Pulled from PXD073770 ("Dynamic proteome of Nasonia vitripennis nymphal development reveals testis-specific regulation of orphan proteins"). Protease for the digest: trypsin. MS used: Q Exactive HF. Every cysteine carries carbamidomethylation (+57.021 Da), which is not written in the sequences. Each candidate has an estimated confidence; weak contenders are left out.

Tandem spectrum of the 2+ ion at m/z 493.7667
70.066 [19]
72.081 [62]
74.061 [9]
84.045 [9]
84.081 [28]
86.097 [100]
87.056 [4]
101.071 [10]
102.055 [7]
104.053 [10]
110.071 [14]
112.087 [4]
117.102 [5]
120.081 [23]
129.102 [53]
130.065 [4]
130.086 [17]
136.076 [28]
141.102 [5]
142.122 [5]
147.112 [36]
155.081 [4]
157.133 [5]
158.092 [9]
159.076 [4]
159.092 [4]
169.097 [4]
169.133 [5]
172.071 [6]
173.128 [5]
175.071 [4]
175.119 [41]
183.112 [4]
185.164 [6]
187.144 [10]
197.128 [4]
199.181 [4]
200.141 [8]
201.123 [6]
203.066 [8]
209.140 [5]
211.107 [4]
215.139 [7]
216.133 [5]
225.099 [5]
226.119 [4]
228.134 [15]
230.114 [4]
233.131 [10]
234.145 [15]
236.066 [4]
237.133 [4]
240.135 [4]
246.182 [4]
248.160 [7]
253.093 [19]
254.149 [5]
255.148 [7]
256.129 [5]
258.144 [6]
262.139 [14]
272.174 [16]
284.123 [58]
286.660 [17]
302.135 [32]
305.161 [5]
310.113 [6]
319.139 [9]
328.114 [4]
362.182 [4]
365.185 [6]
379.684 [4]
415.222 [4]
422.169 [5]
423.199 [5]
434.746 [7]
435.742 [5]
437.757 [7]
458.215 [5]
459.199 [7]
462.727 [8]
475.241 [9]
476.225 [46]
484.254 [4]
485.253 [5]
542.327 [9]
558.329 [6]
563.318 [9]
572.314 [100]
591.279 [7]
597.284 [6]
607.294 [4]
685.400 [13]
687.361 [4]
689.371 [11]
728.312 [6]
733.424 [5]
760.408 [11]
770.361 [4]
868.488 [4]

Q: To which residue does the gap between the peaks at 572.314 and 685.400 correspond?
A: For a gap of 113.086, the match is leucine or isoleucine (L/I), with residue mass 113.084.

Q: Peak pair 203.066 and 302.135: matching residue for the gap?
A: Observed 99.069, residue mass 99.068, matched to valine (V).

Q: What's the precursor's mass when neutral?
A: By the relation M = (m/z − 1.00728) × 2, M is 985.519 Da.

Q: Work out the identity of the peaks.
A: Imm-P (70.07), Imm-V (72.08), Imm-T (74.06), Imm-Q-NH3 (84.05), Imm-L/I (86.10), Imm-Q (101.07), Imm-R-NH3 (112.09), y1-NH3 (158.09), a2 (175.07), y1 (175.12), b2 (203.07), b3-H2O (284.12), y5++ (286.66), b3 (302.14), b4 (415.22), parent-NH3++ (485.25), y5 (572.31), y6 (685.40)

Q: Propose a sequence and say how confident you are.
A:
  DSVIPATQR: 90%